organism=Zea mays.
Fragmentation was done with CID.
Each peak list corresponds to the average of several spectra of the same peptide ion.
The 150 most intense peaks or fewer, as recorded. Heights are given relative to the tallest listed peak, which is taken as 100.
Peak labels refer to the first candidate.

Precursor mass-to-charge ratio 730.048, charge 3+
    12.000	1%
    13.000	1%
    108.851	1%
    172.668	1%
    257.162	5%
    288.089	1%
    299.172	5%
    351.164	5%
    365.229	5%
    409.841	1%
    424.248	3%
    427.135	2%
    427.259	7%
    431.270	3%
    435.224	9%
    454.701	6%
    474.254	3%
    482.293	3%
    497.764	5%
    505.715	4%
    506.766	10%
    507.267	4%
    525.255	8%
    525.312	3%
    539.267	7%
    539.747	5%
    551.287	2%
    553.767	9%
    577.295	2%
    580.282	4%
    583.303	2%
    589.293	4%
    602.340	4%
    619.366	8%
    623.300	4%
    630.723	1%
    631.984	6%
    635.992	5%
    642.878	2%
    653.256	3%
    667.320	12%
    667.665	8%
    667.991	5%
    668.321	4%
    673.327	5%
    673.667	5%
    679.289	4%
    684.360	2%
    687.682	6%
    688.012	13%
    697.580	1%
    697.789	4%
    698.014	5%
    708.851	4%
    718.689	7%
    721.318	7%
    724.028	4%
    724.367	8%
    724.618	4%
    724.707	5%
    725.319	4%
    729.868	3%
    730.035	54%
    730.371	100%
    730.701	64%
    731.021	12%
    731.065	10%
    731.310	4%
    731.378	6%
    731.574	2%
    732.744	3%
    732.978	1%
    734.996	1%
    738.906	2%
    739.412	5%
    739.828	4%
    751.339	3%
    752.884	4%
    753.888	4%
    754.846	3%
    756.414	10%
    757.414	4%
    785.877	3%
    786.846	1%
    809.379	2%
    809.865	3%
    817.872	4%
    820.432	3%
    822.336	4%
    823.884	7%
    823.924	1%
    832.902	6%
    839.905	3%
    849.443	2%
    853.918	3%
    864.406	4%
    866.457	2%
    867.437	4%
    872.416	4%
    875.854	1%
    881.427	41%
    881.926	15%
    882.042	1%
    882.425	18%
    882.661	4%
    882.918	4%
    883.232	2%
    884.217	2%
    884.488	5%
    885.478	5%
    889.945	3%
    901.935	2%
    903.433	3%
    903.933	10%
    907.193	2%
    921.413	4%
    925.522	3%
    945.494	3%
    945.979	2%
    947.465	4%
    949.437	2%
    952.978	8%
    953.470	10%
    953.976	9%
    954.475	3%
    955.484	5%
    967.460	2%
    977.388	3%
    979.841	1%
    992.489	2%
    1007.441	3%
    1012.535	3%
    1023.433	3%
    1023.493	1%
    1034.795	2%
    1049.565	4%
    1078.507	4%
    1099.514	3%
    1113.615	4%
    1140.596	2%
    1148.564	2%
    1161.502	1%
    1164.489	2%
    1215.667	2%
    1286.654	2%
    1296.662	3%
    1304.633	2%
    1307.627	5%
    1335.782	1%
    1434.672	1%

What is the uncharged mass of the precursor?
The expression (m/z − 1.00728) × 3 evaluates to 2187.122 Da.

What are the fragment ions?
b3 299.172; y3-H2O 365.229; b4 427.259; y4 482.293; y8 2+ 506.766; y8 2+ isotope 507.267; b11 2+ 539.267; b12-NH3 2+ 580.282; y10-NH3 2+ 583.303; y5-NH3 602.340; y5 619.366; b6-NH3 667.320; b6-NH3 isotope 668.321; b6 684.360; prec-H2O 3+ 724.028; prec-NH3 3+ 724.367; prec-NH3 3+ isotope 724.707; prec 3+ 730.035; prec 3+ isotope 730.371; prec 3+ 2nd isotope 730.701; y6-NH3 739.412; y14 2+ 752.884; y6 756.414; y6 isotope 757.414; y15 2+ 832.902; b16 2+ 853.918; y7-NH3 867.437; y16 2+ 881.427; y16 2+ isotope 881.926; y16 2+ 2nd isotope 882.425; y16 2+ 3rd isotope 882.918; y7 884.488; y7 isotope 885.478; b17 2+ 903.433; y17 2+ 945.494; b9 949.437; b18 2+ 952.978; b18 2+ isotope 953.470; b18 2+ 2nd isotope 953.976; b18 2+ 3rd isotope 954.475; y8 1012.535; b13-H2O 1286.654; y12 1296.662; b13 1304.633

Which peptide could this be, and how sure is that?
VAQKPC[+57.0215]HAGGAVQQHHVVHK
Posterior probability: 99%
Other candidates: none in contention

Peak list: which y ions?
y4, y5, y6, y7, y8, y12, y14, y15, y16 and y17.

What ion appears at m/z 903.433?
The annotation at m/z 903.433 is b17 2+, which stands for the first 17 residues (VAQKPCHAGGAVQQHHV), charge 2+.

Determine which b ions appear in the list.
b3, b4, b6, b9, b11, b13, b16, b17 and b18.